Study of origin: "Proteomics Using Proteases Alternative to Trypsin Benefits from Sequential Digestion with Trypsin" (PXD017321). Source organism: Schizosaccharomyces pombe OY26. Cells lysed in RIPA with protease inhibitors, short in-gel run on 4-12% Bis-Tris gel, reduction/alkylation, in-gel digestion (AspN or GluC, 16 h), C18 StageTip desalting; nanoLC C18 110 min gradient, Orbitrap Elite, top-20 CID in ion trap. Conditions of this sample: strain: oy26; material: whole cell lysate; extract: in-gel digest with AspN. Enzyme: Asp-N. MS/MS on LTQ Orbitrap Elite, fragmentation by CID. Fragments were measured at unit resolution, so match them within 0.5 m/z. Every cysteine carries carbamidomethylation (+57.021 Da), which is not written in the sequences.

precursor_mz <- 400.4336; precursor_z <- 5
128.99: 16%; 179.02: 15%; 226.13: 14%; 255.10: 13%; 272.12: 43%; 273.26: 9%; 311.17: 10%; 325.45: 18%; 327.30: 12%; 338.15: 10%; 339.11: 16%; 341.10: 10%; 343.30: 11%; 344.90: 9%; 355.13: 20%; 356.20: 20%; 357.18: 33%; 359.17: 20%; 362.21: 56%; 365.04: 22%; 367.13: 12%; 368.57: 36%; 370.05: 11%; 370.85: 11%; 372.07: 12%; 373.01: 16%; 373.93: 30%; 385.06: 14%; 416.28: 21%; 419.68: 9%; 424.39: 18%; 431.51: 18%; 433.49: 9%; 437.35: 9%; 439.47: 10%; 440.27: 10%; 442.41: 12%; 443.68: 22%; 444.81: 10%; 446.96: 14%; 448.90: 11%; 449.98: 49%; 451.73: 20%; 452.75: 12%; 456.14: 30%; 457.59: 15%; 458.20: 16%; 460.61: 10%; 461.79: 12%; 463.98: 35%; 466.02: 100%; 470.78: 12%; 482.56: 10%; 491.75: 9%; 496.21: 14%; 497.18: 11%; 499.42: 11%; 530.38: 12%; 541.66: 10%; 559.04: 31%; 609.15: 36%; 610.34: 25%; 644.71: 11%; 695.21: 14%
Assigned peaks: 466.02 -> y7²⁺, 272.12 -> b2, 609.15 -> y10²⁺, 463.98 -> y12³⁺, 357.18 -> a3 or b10³⁺, 179.02 -> y1, 695.21 -> y12²⁺, 470.78 -> b9²⁺, 442.41 -> b8²⁺, 644.71 -> y11²⁺
Match: DRIPKTATGKVQRRLVC [confident]
Modifications: only the fixed ones
Calculated mass: 1997.1316 Da
Precursor mass error: -0.0 ppm
Backbone bonds with an ion: 8 of 16
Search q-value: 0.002
Protein: Oxalate--CoA ligase (pcs60, O74976)
Location: 485-501
Measured neutral mass: 1997.132 Da
Order taken from the database: D1-R2, I3-K5, V11-V16